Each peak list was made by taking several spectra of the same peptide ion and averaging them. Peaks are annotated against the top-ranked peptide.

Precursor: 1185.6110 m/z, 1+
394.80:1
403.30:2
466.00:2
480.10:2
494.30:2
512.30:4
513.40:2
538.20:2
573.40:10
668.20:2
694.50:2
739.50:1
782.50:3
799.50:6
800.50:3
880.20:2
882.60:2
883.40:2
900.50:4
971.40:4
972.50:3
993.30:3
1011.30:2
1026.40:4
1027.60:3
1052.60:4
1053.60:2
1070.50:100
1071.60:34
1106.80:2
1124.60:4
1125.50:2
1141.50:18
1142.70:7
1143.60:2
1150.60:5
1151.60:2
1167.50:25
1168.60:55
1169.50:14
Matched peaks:
- 573.40: y5
- 1070.50: y10
- 1167.50: precursor-H2O
- 1168.60: precursor-NH3
- 1071.60: y10 isotope
Assignment: DVATPEVADIR
Assignment confidence: near certain, 99%
PTMs: none
Formula: C50H84N14O19
Explained intensity: 64%
Backbone bonds with an ion: 2 of 10

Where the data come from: Organism: Escherichia coli. Spectra were acquired by CID fragmentation. MS2 resolution: low (0.5 m/z tolerance).